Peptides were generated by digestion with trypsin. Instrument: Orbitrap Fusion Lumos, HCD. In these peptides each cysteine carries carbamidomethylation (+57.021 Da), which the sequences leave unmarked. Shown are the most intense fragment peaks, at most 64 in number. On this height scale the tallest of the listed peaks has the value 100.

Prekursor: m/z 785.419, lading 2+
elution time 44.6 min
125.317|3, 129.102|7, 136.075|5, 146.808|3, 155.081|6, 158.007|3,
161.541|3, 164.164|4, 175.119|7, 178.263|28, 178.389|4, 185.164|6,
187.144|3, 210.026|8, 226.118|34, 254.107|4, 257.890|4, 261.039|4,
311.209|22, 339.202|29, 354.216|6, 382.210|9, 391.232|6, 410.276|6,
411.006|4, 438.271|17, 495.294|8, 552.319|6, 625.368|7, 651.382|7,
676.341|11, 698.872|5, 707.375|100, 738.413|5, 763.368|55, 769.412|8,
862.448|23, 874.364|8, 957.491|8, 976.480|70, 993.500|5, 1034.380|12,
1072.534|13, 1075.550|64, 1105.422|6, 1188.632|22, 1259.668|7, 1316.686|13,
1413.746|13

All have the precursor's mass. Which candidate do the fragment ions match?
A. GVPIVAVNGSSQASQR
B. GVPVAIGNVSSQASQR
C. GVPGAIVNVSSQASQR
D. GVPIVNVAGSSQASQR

C

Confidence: high, 99%
Identified fragments: y14^2 = 707.375; y9 = 976.480; y10 = 1075.550; y7 = 763.368; internal PGA = 226.118; internal PGAI = 339.202; y11 = 1188.632; internal PGAIV = 438.271; y14 = 1413.746; y13 = 1316.686; y6 = 676.341; b5 = 382.210; b6 = 495.294; y12 = 1259.668; y1 = 175.119; a2 = 129.102; internal PG = 155.081; a5 = 354.216